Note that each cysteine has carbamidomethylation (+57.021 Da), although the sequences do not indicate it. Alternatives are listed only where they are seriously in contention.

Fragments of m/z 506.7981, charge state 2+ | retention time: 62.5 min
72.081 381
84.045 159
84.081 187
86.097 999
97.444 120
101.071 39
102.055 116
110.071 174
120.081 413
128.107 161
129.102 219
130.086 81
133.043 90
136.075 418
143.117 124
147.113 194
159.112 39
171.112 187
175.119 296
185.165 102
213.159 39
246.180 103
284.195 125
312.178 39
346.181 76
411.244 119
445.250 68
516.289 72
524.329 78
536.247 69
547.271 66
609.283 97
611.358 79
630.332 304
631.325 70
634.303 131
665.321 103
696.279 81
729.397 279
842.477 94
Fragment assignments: y1 +R at 175.12, y3 +GN at 346.18, y4 +V at 445.25, y5 +A at 516.29, y6 +N at 630.33, y7 +V at 729.40, y8 +I at 842.48, b2 +VA at 171.11, b3 +I at 284.20, a2 at 143.12, int IV-CO at 185.17, int IV at 213.16, V immonium at 72.08, L/I immonium at 86.10
Proposed peptide: VAIVNAVGNR (prob. 99%)
Modifications: none
Precursor error: -0.9 ppm
Bonds covered: 7 of 9
From protein: Protocadherin Fat 3 (Fat3, Q8BNA6)
Organism: Mus musculus
Neutral mass: 1011.582 Da
Order taken from the database: V1-A2, G8-N9

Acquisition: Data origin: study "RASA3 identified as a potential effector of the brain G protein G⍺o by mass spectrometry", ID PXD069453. The specimen is from Mus musculus. The study asks whether activated Gαo directly binds effector proteins in the brain. Gαo complexes were immunopurified from mouse brain lysates pretreated with GDP or GTPγS, with control IgG immunoprecipitations as negative controls, in triplicate, and analysed by LC-MS/MS to find proteins enriched with active Gαo. Sample conditions: material: whole brain lysate immunoprecipitate; treatment: anti-Gαo IP, GTPγS; dose: 100 µM nucleotide; extract: gel plug in-gel tryptic digest. Proteolysis: trypsin. Tandem mass spectra were obtained on Q Exactive Plus by means of HCD fragmentation.